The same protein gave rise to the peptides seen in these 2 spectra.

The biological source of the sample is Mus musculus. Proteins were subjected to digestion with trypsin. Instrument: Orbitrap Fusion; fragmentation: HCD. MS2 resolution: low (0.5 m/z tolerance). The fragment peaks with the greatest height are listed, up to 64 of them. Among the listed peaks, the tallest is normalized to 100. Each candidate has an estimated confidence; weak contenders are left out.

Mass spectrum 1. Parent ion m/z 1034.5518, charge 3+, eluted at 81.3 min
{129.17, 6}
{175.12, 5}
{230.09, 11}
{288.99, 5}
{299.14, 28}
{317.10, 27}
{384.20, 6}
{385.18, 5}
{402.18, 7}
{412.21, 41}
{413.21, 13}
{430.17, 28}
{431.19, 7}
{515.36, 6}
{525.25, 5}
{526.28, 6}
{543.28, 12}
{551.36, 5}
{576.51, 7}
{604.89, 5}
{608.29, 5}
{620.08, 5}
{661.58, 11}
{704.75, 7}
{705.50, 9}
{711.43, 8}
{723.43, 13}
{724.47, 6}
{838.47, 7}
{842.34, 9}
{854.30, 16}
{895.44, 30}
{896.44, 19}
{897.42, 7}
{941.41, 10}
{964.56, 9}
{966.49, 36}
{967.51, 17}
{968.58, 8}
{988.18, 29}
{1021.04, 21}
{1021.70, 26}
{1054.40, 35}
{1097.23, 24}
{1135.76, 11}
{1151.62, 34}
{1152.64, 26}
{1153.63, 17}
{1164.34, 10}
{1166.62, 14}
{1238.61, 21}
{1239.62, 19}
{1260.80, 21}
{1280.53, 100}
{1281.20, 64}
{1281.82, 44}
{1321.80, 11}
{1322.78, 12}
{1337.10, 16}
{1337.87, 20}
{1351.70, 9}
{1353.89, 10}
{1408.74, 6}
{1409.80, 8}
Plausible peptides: {"DNSILPPLDKEKGETLLSPLVMCGPHGLK": "98%"}
Assigned peaks: 1280.53 y24 2+; 412.21 b4-H2O; 1054.40 y10; 1151.62 y11; 299.14 y3-H2O or b3-H2O; 430.17 b4; 317.10 b3 or y3; 1152.64 y11 13C; 1238.61 y12; 1239.62 y12 13C; 1337.10 y25 2+; 413.21 b4-H2O 13C; 543.28 b5; 230.09 b2; 941.41 y9; 842.34 y8; 1351.70 y13; 711.43 y7; 576.51 y11 2+; 431.19 b4 13C; 402.18 a4; 129.17 y1-H2O; 526.28 b5-NH3; 608.29 y6; 525.25 b5-H2O; 551.36 y5; 288.99 a3; 620.08 y12 2+

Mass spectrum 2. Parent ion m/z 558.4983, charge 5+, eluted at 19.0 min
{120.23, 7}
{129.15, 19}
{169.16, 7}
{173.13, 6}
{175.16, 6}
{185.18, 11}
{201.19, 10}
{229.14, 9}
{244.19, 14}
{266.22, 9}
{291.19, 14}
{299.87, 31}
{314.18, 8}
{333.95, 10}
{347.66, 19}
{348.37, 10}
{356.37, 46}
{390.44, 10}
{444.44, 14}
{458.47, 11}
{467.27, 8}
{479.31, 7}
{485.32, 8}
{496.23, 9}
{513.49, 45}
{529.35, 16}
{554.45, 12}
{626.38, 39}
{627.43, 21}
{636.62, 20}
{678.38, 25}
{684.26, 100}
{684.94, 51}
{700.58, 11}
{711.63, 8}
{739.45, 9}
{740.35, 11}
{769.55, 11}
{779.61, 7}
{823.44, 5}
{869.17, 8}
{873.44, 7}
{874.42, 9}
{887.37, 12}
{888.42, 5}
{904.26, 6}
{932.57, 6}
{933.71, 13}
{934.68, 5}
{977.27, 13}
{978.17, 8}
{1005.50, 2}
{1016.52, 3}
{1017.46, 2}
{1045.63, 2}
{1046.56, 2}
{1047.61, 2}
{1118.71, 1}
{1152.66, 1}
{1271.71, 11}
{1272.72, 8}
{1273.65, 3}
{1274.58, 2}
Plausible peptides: {"FNHNLLPSETVHKPELSSKTPTSPK": "99%"}
Assigned peaks: 684.26 y19 3+; 626.38 b5; 627.43 b5 13C; 636.62 y12 2+; 129.15 y1-H2O; 529.35 y5; 244.19 y2; 977.27 y18 2+; 933.71 y17 2+; 700.58 y13 2+; 1271.71 y12; 739.45 b6; 496.23 b4-NH3; 1272.72 y12 13C; 869.17 y16 2+; 485.32 a4; 932.57 y9; 1045.63 y10

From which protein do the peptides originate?
Tight junction protein 1 (Tjp1, P39447).